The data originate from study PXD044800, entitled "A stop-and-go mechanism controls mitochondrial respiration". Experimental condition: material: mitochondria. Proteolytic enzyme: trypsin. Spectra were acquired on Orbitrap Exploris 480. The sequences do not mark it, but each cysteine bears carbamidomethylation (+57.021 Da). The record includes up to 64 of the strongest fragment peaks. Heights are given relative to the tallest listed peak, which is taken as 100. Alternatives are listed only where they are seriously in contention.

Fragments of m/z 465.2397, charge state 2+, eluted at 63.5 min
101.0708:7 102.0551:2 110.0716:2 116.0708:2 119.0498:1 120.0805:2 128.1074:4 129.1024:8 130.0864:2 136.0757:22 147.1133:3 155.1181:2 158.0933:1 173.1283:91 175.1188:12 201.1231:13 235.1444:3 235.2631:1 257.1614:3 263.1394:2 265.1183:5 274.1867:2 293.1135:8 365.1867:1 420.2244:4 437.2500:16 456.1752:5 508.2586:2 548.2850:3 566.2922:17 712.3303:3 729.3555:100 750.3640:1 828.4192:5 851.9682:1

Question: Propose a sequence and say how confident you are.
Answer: TVYEYVR
Confidence: almost certain, 99%
Could also be: none close

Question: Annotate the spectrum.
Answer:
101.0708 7 n/a
102.0551 2 Imm-E
110.0716 2 n/a
116.0708 2 n/a
119.0498 1 n/a
120.0805 2 n/a
128.1074 4 n/a
129.1024 8 n/a
130.0864 2 n/a
136.0757 22 Imm-Y
147.1133 3 n/a
155.1181 2 n/a
158.0933 1 y1-NH3
173.1283 91 a2
175.1188 12 y1
201.1231 13 b2
235.1444 3 internal-VY-CO
235.2631 1 n/a
257.1614 3 y2-NH3
263.1394 2 internal-VY
265.1183 5 internal-YE-CO
274.1867 2 y2
293.1135 8 internal-YE
365.1867 1 n/a
420.2244 4 y3-NH3
437.2500 16 y3
456.1752 5 internal-YEY
508.2586 2 n/a
548.2850 3 y4-H2O
566.2922 17 y4
712.3303 3 y5-NH3
729.3555 100 y5
750.3640 1 n/a
828.4192 5 y6
851.9682 1 n/a